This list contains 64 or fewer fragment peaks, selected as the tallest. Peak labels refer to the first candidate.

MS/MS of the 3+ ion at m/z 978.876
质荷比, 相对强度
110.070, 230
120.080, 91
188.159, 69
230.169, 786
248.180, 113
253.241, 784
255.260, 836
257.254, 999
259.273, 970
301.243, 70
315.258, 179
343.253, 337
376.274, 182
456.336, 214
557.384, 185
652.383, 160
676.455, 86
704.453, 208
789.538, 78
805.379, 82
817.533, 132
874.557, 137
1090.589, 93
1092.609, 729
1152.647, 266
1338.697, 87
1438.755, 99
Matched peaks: 376.274 y1, 652.383 y3, 1092.609 y7, 343.253 b1, 456.336 b2, 557.384 b3, 704.453 b4, 817.533 b5, 874.557 b6, 1152.647 b8, 1338.697 b10, 315.258 a1, 676.455 a4, 789.538 a5, 120.080 Imm-F, 230.169 tag ion
Rank 1: [TMT6plex]-LLTFLGYDGEM[Oxidation]K[TMT6plex]PETIFEK[TMT6plex]
Confidence: very high
Mods: a TMT 6/10/11-plex tag on the N-terminus, oxidation on M11, a TMT 6/10/11-plex tag on K12 and a TMT 6/10/11-plex tag on K19; Theoretical neutral mass: 2933.6069 Da; Share of listed intensity explained: 47%; Cleavages seen: 11 of 18; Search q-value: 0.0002; Protein: Calmodulin (MGAL_10B047774, A0A8B6HRY0); Residues: 45-63; Organism: Mytilus galloprovincialis; Neutral mass: 2933.606 Da; Residues the ladder does not order: Y7-D8, G9-E10, M11-K12, P13-I16, F17-E18

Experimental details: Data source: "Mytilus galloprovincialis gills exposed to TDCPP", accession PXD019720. Origin (species): Mytilus galloprovincialis. Recorded for this sample: run type: fraction series; material: gills; mixed conditions: control, solvent control (acetone) and TDCPP 10 µg/L at 7 and 28 days; extract: high pH reversed-phase peptide fraction; fraction: fraction 7. Enzyme used for proteolysis: trypsin. Analysis was carried out on LTQ Orbitrap Elite.